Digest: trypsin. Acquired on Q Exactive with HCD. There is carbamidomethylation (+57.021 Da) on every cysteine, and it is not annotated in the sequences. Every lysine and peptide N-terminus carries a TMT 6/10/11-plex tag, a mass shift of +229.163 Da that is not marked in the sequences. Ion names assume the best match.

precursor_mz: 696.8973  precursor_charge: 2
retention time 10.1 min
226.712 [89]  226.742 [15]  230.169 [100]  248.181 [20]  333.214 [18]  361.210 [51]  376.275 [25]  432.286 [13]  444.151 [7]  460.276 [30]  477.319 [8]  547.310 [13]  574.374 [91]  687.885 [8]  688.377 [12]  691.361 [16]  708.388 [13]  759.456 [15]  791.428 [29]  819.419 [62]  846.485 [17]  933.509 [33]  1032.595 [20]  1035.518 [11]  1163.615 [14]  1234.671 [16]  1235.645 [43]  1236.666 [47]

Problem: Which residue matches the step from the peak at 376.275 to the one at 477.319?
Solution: For a gap of 101.044, the match is threonine (T), with residue mass 101.048.

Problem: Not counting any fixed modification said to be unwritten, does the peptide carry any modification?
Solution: No modification to report.

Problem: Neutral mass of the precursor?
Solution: 1391.780 Da [(m/z − 1.00728) × 2].

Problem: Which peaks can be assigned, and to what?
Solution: 376.275 = y1 +K | 477.319 = y2 +T | 574.374 = y3 +P | 759.456 = y5 +GQ | 846.485 = y6 +S | 933.509 = y7 +S | 1032.595 = y8 +V | 361.210 = b1 +M | 460.276 = b2 +V | 547.310 = b3 +S | 691.361 = b5 +SG | 819.419 = b6 +Q | 333.214 = a1 | 432.286 = a2 | 791.428 = a6 | 687.885 = precursor-H2O^2 | 688.377 = precursor-NH3^2 | 230.169 = tag ion

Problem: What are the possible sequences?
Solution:
#1 MVSSGQPTK, secure

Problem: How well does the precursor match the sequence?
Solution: The calculated m/z is 696.8997, so the error is -3.4 ppm.

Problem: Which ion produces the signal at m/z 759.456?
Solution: It is y5 at m/z 759.456: the last 5 residues (GQPTK), charge 1+.